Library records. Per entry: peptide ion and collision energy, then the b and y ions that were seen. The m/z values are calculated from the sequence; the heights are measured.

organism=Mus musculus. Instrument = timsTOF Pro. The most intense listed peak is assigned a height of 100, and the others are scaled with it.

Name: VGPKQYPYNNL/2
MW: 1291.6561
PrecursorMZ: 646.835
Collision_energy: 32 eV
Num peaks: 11
360.188 33 y_3
382.245 26 b_4
510.303 18 b_5
523.251 30 y_4
620.304 37 y_5
673.367 100 b_6
770.420 12 b_7
783.367 22 y_6
911.426 20 y_7
933.483 29 b_8
1047.526 15 b_9

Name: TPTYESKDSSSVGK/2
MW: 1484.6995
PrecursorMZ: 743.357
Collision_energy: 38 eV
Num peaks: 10
303.203 97 y_3
390.235 54 y_4
564.299 100 y_6
592.261 46 b_5
679.293 53 b_6
679.326 80 y_7
807.388 26 b_7
807.421 21 y_8
894.453 38 y_9
1023.495 44 y_10

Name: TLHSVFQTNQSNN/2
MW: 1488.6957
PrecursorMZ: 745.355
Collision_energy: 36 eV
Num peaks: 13
334.136 35 y_3
352.198 45 b_3
439.230 47 b_4
462.194 33 y_4
538.298 81 b_5
576.237 27 y_5
677.285 57 y_6
685.367 49 b_6
805.344 74 y_7
813.425 100 b_7
914.473 9 b_8
952.412 23 y_8
1028.516 58 b_9

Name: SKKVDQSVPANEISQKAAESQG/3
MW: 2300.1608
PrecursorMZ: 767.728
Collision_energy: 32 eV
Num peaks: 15
436.745 30 b_8++
577.812 64 b_11++
642.333 61 b_12++
686.383 78 b_6
698.875 100 b_13++
715.350 83 y_14++
742.391 61 b_14++
806.420 62 b_15++
808.400 39 y_16++
872.484 58 b_8
905.432 9 y_9
941.505 42 b_18++
1006.026 44 b_19++
1018.516 36 y_10
1049.542 57 b_20++

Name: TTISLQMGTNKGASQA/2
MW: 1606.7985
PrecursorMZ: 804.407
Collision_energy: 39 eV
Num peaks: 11
305.146 98 y_3
403.219 46 b_4
516.303 73 b_5
644.361 92 b_6
775.402 39 b_7
776.390 34 y_8
832.423 76 b_8
833.411 100 y_9
933.471 76 b_9
964.452 20 y_10
1092.510 61 y_11

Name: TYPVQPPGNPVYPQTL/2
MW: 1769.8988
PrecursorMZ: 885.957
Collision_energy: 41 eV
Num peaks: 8
458.261 100 y_4
589.298 57 b_5
621.324 78 y_5
686.351 87 b_6
817.445 38 y_7
954.468 65 b_9
1051.521 40 b_10
1085.563 72 y_10

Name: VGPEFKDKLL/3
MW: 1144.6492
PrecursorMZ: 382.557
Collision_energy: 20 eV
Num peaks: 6
488.308 100 y_4
495.287 92 y_8++
523.798 100 y_9++
616.403 65 y_5
763.471 72 y_6
892.514 37 y_7

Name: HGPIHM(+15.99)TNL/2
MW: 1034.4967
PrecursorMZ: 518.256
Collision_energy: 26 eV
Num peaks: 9
405.224 100 b_4
494.228 43 y_4
542.283 63 b_5
631.287 66 y_5
689.319 30 b_6
790.366 20 b_7
841.424 36 y_7
898.445 37 y_8
904.409 36 b_8